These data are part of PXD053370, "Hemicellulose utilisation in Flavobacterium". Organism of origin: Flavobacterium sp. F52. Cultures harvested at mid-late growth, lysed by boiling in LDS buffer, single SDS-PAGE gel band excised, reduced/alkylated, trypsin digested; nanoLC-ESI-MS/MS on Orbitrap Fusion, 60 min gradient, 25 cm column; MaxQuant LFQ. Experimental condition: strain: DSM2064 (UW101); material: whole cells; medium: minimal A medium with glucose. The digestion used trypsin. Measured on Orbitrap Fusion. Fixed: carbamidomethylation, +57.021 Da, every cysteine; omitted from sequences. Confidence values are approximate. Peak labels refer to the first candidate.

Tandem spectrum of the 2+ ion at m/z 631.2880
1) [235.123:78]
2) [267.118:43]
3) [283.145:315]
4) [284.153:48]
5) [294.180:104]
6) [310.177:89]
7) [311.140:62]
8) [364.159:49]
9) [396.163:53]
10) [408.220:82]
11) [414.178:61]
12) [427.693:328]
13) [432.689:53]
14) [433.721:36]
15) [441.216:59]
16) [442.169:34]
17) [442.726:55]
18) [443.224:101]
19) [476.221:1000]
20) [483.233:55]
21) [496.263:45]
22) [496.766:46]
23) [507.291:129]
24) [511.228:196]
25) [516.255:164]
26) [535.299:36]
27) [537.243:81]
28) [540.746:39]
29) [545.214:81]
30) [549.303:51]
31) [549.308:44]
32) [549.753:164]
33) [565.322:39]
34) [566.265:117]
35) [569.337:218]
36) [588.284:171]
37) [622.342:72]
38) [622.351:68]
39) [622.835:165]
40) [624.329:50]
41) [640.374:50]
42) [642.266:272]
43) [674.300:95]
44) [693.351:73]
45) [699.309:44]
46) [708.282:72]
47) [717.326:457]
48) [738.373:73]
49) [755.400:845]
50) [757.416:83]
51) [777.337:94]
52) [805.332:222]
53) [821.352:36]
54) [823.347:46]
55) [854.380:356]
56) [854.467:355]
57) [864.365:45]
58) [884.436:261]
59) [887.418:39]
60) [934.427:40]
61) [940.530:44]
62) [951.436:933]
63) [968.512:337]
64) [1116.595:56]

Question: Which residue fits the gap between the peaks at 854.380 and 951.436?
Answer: Spacing 97.056 -> proline (P), residue mass 97.053.

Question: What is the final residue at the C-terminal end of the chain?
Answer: Lysine (K).

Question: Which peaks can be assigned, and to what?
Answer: y2 = 310.177, y3 = 441.216, y4 = 588.284, y5 = 717.326, y6 = 854.380, y6^2+ = 427.693, y7 = 951.436, y7^2+ = 476.221, y8^2+ = 549.753, b2 = 311.140, b5 = 674.300, b6 = 821.352, y5-18 = 699.309, y7-17 = 934.427, y8-18^2+ = 540.746, a2 = 283.145, int PHE = 364.159, int HEF-18 = 396.163, int HEF = 414.178, int FPHE = 511.228, int HEFM = 545.214, int PHEFM = 642.266, int PHEFMY = 805.332

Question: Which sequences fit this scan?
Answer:
1. YFPHEFMYK, confident
Apparently also in the isolation window: RALLDADVNFK/2 at m/z 631.35, with y2 = 294.180, y3 = 408.220, y4 = 507.291, b5 = 569.337, b6 = 640.374, y6 = 693.351, b7 = 755.400, b8 = 854.467, b9 = 968.512